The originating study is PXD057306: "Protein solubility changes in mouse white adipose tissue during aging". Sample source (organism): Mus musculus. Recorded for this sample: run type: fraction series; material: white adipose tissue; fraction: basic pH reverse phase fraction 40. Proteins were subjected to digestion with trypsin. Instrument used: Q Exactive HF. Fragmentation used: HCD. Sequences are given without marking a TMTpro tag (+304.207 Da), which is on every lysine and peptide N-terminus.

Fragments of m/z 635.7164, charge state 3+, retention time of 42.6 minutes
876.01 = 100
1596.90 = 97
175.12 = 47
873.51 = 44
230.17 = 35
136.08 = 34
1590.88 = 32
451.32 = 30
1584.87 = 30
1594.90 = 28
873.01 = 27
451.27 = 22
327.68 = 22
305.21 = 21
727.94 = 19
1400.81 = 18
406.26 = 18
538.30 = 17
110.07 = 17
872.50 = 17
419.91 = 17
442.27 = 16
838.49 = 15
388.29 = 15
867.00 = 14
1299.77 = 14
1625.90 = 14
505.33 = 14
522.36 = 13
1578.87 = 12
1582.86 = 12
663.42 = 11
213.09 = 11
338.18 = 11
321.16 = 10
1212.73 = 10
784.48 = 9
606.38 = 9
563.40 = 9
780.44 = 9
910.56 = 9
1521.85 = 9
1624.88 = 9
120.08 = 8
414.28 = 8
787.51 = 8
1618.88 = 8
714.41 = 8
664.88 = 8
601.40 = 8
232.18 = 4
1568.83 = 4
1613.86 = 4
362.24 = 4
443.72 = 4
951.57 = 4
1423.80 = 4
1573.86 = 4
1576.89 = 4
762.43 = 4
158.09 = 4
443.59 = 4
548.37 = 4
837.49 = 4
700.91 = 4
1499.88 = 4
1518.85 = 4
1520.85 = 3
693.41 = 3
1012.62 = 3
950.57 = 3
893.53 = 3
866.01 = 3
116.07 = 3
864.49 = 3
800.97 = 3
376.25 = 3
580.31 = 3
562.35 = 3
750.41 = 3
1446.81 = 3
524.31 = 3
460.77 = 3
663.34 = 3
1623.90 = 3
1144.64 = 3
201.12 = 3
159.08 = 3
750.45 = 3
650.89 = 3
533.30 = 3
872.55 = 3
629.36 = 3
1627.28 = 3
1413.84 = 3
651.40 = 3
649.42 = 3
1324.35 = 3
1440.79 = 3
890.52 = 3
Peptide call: TVTSSLKELYR [near certain]
Chemical formula: C73[13C]14H147N17[15N]4O25 | Theoretical neutral mass: 1904.1228 Da | Explained intensity: 27% | Bond coverage: 10 of 10 | Source protein: EH domain-containing protein 2 (Ehd2, Q8BH64) | Taxon: Mus musculus | Observed mass: 1904.127 Da
Peaks accounted for:
136.08,imm(Y)
158.09,y(1)-NH3
175.12,y(1)
305.21,intact tag
321.16,y(2)-NH3
338.18,y(2)
406.26,b(1)
451.27,y(3)
505.33,b(2)
580.31,y(4)
606.38,b(3)
663.42,b(7) 2+
693.41,b(4)
700.91,y(9) 2+
727.94,b(8) 2+
750.45,y(10) 2+
762.43,b(5)-H2O
780.44,b(5)
784.48,b(9) 2+
866.01,b(10) 2+
893.53,b(6)
1012.62,y(5)
1212.73,y(7)
1299.77,y(8)
1400.81,y(9)
1499.88,y(10)